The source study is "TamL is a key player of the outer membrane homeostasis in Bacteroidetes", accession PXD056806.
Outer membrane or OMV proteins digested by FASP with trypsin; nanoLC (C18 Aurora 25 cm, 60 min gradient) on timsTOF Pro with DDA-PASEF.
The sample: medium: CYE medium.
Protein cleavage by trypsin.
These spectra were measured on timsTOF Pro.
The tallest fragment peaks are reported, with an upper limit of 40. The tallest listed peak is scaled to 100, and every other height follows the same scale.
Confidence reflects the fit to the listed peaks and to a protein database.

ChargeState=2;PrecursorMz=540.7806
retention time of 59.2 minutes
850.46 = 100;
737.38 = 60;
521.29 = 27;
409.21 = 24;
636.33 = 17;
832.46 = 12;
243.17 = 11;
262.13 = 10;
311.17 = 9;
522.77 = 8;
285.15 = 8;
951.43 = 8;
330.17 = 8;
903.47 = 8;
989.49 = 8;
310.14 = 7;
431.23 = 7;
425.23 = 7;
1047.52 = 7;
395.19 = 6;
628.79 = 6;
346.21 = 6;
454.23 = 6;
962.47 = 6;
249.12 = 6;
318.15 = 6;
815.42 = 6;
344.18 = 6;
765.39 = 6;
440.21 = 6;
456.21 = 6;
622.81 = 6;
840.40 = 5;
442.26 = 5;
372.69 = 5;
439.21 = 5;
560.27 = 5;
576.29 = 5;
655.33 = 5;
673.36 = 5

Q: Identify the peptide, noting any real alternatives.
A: TEITNLFDK, 0.99

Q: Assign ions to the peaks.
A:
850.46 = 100 y7;
737.38 = 60 y6;
521.29 = 27 ?;
409.21 = 24 y3;
636.33 = 17 y5;
832.46 = 12 y7-H2O;
243.17 = 11 ?;
262.13 = 10 ?;
311.17 = 9 ?;
522.77 = 8 ?;
285.15 = 8 ?;
951.43 = 8 ?;
330.17 = 8 ?;
903.47 = 8 ?;
989.49 = 8 ?;
310.14 = 7 ?;
431.23 = 7 ?;
425.23 = 7 ?;
1047.52 = 7 ?;
395.19 = 6 ?;
628.79 = 6 ?;
346.21 = 6 ?;
454.23 = 6 ?;
962.47 = 6 y8-NH3;
249.12 = 6 ?;
318.15 = 6 ?;
815.42 = 6 ?;
344.18 = 6 b3;
765.39 = 6 ?;
440.21 = 6 ?;
456.21 = 6 ?;
622.81 = 6 ?;
840.40 = 5 ?;
442.26 = 5 ?;
372.69 = 5 ?;
439.21 = 5 ?;
560.27 = 5 ?;
576.29 = 5 ?;
655.33 = 5 b6-NH3;
673.36 = 5 ?